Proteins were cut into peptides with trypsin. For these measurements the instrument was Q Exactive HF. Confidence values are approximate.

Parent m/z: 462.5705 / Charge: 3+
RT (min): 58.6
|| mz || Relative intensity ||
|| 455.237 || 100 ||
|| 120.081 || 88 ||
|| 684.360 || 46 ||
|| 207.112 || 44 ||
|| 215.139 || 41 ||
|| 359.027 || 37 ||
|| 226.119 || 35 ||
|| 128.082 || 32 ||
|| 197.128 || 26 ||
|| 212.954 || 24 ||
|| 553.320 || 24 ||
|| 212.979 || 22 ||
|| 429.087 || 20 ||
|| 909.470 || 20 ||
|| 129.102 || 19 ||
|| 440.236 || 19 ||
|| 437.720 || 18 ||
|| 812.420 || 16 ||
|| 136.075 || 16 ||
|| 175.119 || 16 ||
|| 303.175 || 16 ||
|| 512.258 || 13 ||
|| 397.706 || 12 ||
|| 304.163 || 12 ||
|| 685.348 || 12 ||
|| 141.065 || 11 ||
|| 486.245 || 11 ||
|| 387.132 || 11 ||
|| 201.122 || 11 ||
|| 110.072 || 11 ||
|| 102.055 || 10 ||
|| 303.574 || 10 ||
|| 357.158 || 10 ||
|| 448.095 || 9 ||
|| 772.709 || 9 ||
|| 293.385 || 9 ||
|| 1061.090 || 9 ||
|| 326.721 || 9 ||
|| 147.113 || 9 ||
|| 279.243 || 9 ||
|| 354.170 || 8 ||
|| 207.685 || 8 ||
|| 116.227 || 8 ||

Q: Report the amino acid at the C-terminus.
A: That is arginine (R).

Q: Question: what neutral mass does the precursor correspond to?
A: The m/z less the proton mass (1.00728), all multiplied by 3, is 1384.690 Da.

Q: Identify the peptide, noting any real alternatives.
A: ELSFPQMLHQR (prob. 99%)

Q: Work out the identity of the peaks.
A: 102.055 -> a1; 110.072 -> immonium H; 120.081 -> immonium F; 175.119 -> y1; 201.122 -> internal-LS; 215.139 -> a2; 226.119 -> internal-PQ; 303.175 -> y2; 357.158 -> internal-PQM; 440.236 -> y3; 455.237 -> y7^2+; 553.320 -> y4; 684.360 -> y5; 812.420 -> y6; 909.470 -> y7